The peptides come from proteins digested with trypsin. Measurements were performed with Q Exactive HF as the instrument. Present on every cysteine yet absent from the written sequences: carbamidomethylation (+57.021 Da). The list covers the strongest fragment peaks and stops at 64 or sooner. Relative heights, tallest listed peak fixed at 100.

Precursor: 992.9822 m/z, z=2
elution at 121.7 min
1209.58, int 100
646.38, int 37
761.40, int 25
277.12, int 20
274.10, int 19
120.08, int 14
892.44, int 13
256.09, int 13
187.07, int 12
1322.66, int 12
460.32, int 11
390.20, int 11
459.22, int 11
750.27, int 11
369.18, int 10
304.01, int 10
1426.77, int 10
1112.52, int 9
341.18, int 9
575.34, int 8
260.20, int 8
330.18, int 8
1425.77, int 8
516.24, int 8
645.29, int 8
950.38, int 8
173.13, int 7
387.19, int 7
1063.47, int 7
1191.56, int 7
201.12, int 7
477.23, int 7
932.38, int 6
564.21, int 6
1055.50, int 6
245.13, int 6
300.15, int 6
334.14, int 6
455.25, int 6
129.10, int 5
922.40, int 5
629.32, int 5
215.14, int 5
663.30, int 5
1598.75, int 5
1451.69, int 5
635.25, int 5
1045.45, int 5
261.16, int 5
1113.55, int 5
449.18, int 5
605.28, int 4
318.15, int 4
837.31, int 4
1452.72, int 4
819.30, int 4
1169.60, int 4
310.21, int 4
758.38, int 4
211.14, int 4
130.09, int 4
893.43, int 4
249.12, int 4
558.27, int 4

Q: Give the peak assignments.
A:
y2 +LK 260.20
y4 +SI 460.32
y5 +D 575.34
y6 +A 646.38
y7 +N[Deamidated] 761.40
y8 +M 892.44
y9 +Y 1055.50
y10 +G 1112.52
y11 +P 1209.58
y11(2+) 605.28
y12 +L 1322.66
y13 +E 1451.69
y14 +F 1598.75
b2 +GE 187.07
b3 +S 274.10
b4 +I 387.19
b6 +FE 663.30
y1-H2O 129.10
y1-NH3 130.09
y11-H2O 1191.56
b3-H2O 256.09
b4-H2O 369.18
b5-H2O 516.24
b6-H2O 645.29
b7-H2O 758.38
int SI-CO 173.13
int SI 201.12
int LP 211.14
int FE-CO 249.12
int IF 261.16
int FE 277.12
int PGY 318.15
int IFE 390.20
int PGYM 449.18
int ESIF 477.23
int PGYMN[Deamidated] 564.21
int PGYMN[Deamidated]A 635.25
imm. F 120.08

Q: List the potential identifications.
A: GESIFELPGYMN[Deamidated]ADSILK
Match confidence: 99%